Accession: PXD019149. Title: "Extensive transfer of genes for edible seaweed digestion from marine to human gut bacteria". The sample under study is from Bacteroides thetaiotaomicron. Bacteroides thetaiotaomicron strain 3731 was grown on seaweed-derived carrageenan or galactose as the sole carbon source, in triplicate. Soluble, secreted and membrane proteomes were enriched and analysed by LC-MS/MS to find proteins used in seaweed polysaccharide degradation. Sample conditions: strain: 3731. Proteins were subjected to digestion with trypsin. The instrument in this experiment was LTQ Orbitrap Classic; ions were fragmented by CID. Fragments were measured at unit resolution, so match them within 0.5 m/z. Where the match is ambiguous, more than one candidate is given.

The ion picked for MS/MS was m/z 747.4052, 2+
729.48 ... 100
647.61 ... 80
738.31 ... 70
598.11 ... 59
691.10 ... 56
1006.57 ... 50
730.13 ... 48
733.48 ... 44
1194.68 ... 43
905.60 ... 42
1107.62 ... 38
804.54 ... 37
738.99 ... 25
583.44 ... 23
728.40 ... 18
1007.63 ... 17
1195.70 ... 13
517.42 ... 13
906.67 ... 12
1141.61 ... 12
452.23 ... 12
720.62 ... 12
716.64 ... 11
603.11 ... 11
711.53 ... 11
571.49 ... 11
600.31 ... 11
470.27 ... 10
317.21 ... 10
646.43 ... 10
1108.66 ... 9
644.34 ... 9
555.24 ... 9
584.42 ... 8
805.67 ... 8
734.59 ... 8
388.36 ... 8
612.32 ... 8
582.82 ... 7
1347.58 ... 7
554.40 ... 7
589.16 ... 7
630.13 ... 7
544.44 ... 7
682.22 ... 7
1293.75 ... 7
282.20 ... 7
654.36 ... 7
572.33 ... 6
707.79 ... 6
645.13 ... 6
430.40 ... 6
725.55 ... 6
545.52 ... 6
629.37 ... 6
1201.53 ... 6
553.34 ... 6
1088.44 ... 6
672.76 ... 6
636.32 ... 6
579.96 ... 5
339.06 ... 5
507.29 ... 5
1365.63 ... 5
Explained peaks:
388.36: y3+
517.42: y4+
646.43: y5+
733.48: y6+
804.54: y7+
905.60: y8+
1006.57: y9+
1107.62: y10+
554.40: y10++
1194.68: y11+
598.11: y11++
1293.75: y12+
647.61: y12++
691.10: y13++
629.37: y5-NH3+
282.20: b3-H2O+
470.27: b5-H2O+
571.49: b6-H2O+
1088.44: b11-H2O+
1201.53: b12-H2O+
738.31: parent-H2O++
734.59: y6+ M+1
805.67: y7+ M+1
906.67: y8+ M+1
1007.63: y9+ M+1
1108.66: y10+ M+1
1195.70: y11+ M+1
Proposed sequence: ISVSTTTASEELKK
Match probability: 99%
Other candidates: none
PTMs: none
Matched intensity: 60%
Backbone bonds with an ion: 11 of 13
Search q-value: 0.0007
Residues whose order the peaks leave open: L12-K14